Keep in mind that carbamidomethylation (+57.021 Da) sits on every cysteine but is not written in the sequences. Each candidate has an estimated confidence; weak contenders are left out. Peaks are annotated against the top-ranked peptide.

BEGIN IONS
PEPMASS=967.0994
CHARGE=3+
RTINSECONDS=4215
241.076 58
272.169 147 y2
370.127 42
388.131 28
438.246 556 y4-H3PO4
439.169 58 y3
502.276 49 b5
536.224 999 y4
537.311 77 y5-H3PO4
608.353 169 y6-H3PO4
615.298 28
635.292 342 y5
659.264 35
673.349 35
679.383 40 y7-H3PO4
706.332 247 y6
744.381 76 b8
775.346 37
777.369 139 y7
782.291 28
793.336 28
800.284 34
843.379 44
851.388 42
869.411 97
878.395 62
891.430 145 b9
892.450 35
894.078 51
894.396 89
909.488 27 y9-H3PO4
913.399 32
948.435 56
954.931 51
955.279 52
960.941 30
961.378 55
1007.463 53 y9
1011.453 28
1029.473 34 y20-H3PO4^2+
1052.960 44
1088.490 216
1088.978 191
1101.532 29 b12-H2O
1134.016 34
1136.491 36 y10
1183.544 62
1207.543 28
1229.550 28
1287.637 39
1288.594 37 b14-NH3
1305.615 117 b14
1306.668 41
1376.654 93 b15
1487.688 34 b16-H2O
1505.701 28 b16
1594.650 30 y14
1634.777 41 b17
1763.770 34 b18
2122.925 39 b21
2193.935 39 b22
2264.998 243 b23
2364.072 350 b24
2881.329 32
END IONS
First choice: YLPGAGNAFGGNSVAEEEEETAAVPS[Phospho]PR
Estimated probability: 0.99
Could also be: none
Modifications: phosphorylation on S26
Calculated monoisotopic mass: 2898.2709 Da
Bonds covered: 15 of 27
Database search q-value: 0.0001
Stretches of unproven order: Y1-A5, G6-A8, G10-V14, E20-T21, P27-R28

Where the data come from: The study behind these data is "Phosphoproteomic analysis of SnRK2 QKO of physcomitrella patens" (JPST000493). The proteins underwent trypsin digestion. These spectra were measured on TripleTOF 5600.